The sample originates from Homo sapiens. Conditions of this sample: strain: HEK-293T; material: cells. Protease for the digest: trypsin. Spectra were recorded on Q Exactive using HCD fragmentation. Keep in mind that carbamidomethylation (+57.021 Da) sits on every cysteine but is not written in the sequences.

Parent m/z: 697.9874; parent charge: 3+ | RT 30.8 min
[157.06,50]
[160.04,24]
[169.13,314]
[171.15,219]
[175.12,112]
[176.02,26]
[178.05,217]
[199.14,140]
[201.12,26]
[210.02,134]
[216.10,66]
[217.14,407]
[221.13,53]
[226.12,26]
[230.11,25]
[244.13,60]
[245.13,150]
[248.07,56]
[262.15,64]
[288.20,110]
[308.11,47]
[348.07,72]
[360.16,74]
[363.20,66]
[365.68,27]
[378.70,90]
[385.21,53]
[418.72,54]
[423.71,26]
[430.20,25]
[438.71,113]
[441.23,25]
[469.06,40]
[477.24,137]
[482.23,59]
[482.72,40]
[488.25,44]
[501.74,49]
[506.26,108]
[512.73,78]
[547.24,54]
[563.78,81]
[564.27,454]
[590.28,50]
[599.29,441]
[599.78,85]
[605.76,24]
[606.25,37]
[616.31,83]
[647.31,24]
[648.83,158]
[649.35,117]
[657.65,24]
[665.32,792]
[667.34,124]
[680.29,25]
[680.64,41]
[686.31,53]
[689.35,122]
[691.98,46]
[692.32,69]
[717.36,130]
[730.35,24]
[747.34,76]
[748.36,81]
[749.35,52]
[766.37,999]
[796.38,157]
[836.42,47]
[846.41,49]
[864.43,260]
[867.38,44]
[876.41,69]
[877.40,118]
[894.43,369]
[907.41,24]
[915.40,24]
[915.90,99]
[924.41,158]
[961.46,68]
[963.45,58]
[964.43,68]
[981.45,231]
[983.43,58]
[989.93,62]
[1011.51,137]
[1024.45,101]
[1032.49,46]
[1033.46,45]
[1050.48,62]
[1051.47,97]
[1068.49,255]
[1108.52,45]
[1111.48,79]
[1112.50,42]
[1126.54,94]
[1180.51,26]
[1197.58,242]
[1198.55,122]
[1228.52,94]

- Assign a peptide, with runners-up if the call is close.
  LMDKQTFCSSQTTSNTSR - 0.99

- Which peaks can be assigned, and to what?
  175.12 is y1 +R, 262.15 is y2 +S, 363.20 is y3 +T, 477.24 is y4 +N, 564.27 is y5 +S, 665.32 is y6 +T, 766.37 is y7 +T, 894.43 is y8 +Q, 981.45 is y9 +S, 1068.49 is y10 +S, 1228.52 is y11 +C, 924.41 is y16^2, 989.93 is y17^2 +M, 245.13 is b2 +LM, 360.16 is b3 +D, 488.25 is b4 +K, 616.31 is b5 +Q, 717.36 is b6 +T, 864.43 is b7 +F, 1024.45 is b8 +C, 512.73 is b8^2, 1111.48 is b9 +S, 915.90 is b16^2, 547.24 is y5-17, 647.31 is y6-18, 748.36 is y7-18, 749.35 is y7-17, 876.41 is y8-18, 877.40 is y8-17, 438.71 is y8-18^2, 963.45 is y9-18, 964.43 is y9-17, 482.23 is y9-18^2, 482.72 is y9-17^2, 1050.48 is y10-18, 1051.47 is y10-17, 605.76 is y11-18^2, 606.25 is y11-17^2, 915.40 is y16-18^2, 599.29 is b5-17, 846.41 is b7-18, 423.71 is b7-18^2, 1180.51 is b10-18, 217.14 is a2, 691.98 is p-18^3, 692.32 is p-17^3, 216.10 is int. SQ, 230.11 is int. QT, 244.13 is int. DK, 248.07 is int. CS, 308.11 is int. FC

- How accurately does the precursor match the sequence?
  The deviation from the calculated m/z of 697.9860 is +2.0 ppm.

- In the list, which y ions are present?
  y1, y2, y3, y4, y5, y6, y7, y8, y9, y10, y11, y16 and y17.

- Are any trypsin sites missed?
  Yes; the enzyme missed 1, after K4.